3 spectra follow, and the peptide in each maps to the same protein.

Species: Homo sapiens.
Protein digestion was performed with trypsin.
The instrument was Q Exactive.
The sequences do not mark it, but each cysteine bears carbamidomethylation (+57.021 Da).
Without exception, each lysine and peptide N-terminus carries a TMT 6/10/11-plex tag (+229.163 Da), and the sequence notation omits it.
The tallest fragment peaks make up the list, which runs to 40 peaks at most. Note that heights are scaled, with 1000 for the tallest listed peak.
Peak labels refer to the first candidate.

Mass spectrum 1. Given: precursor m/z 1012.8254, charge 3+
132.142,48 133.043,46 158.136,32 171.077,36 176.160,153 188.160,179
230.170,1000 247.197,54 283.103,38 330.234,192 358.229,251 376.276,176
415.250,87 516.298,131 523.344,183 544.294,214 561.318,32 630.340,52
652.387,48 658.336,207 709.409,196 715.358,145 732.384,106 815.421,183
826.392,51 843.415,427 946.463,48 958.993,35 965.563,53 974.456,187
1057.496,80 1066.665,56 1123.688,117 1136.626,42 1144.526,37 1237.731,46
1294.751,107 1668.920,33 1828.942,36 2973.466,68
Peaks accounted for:
376.276 y_1
523.344 y_2
652.387 y_3
709.409 y_4
1066.665 y_5
1123.688 y_6
1237.731 y_7
1294.751 y_8
1668.920 y_11
1828.942 y_12
358.229 b_1
415.250 b_2
544.294 b_3
658.336 b_4
715.358 b_5
843.415 b_6
974.456 b_7
826.392 b_6-NH3
1057.496 b_8-CH4SO
1144.526 b_9-CH4SO
330.234 a_1
516.298 a_3
630.340 a_4
815.421 a_6
946.463 a_7
133.043 immonium C(cam)
230.170 tag ion
Peptide candidates:
- QGENGQMM[+15.9949]SCTCLGNGKGEFK (firm)

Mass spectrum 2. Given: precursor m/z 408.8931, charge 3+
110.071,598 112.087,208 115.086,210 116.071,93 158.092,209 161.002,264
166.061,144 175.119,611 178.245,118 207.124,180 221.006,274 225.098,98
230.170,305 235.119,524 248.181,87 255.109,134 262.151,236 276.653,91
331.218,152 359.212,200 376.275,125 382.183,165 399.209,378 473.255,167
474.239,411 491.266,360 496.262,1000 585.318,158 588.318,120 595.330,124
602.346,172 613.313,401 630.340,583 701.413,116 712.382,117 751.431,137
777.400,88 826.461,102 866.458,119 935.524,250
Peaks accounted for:
175.119 y_1
262.151 y_2
399.209 y_3
496.262 y_4
595.330 y_5
751.431 y_6
866.458 y_7
359.212 b_1
474.239 b_2
630.340 b_3
826.461 b_5
158.092 y_1-NH3
382.183 y_3-NH3
613.313 b_3-NH3
712.382 b_4-NH3
473.255 b_6-H2O²⁺
331.218 a_1
602.346 a_3
207.124 internal PH-CO
225.098 internal HS
235.119 internal PH
110.071 immonium H
112.087 immonium R-NH3
230.170 tag ion
Peptide candidates:
- EDRVPHSR (firm)

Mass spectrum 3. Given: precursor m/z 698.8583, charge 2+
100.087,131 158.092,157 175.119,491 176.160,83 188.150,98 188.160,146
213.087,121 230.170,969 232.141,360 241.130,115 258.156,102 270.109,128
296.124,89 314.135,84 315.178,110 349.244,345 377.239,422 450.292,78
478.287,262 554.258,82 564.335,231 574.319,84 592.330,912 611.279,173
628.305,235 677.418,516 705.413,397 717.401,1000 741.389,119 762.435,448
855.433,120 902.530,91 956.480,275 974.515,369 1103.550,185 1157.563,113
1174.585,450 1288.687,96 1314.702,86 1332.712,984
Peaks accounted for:
175.119 y_1
377.239 b_1
478.287 b_2
592.330 b_3
705.413 b_4
762.435 b_5
974.515 b_7
158.092 y_1-NH3
258.156 y_2-CH4SO
628.305 y_6-CH4SO
741.389 y_7-CH4SO
855.433 y_8-CH4SO
956.480 y_9-CH4SO
574.319 b_3-H2O
349.244 a_1
450.292 a_2
564.335 a_3
677.418 a_4
270.109 internal GPD
296.124 internal PDT-H2O
314.135 internal PDT
230.170 tag ion
Peptide candidates:
- FTNIGPDTM[+15.9949]R (firm)

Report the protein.
Fibronectin (FN1, P02751).